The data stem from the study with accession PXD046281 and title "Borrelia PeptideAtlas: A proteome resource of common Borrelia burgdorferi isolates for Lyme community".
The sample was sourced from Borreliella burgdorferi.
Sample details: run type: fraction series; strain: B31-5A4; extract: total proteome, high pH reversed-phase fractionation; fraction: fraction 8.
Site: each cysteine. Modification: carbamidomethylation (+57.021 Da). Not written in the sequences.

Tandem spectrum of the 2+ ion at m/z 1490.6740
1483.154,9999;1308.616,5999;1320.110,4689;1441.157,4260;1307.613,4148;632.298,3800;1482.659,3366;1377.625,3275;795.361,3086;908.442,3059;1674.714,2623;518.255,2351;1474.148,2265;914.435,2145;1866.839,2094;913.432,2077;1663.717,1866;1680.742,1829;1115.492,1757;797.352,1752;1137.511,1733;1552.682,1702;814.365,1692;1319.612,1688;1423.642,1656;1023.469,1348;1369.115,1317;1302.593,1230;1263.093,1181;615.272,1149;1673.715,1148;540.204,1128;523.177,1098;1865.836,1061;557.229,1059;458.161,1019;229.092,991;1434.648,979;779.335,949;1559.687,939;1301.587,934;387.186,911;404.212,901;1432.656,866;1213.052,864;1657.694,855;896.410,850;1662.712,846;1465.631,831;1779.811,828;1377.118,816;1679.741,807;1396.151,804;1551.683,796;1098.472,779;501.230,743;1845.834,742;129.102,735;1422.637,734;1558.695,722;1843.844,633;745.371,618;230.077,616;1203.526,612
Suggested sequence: NNNN(+0.98)VKEVSDSVQEDGLNDLYNNQEK
Certainty: about even
Also possible: NN(+0.98)NNVKEVSDSVQEDGLNDLYNNQEK [less likely]; NNN(+0.98)NVKEVSDSVQEDGLNDLYNNQEK [less likely]
Marked peaks (top candidate):
1483.154,9999 ?;1308.616,5999 y11 13C;1320.110,4689 y23^2 13C;1441.157,4260 ?;1307.613,4148 y11;632.298,3800 y5;1482.659,3366 ?;1377.625,3275 ?;795.361,3086 y6;908.442,3059 y7;1674.714,2623 ?;518.255,2351 y4;1474.148,2265 ?;914.435,2145 b8 13C;1866.839,2094 y16 13C;913.432,2077 b8;1663.717,1866 ?;1680.742,1829 ?;1115.492,1757 b10;797.352,1752 ?;1137.511,1733 y9;1552.682,1702 ?;814.365,1692 b7;1319.612,1688 y23^2;1423.642,1656 ?;1023.469,1348 y8;1369.115,1317 ?;1302.593,1230 b12 13C;1263.093,1181 ?;615.272,1149 y5-NH3;1673.715,1148 b15;540.204,1128 b5-NH3;523.177,1098 ?;1865.836,1061 y16;557.229,1059 b5;458.161,1019 b4;229.092,991 b2;1434.648,979 ?;779.335,949 ?;1559.687,939 b14 13C;1301.587,934 b12;387.186,911 y3-NH3;404.212,901 y3;1432.656,866 ?;1213.052,864 ?;1657.694,855 ?;896.410,850 b8-NH3;1662.712,846 y14-NH3;1465.631,831 ?;1779.811,828 ?;1377.118,816 ?;1679.741,807 y14;1396.151,804 ?;1551.683,796 y13;1098.472,779 b10-NH3;501.230,743 y4-NH3;1845.834,742 ?;129.102,735 y1-H2O;1422.637,734 y12;1558.695,722 b14;1843.844,633 ?;745.371,618 ?;230.077,616 int(NN(+0.98));1203.526,612 ?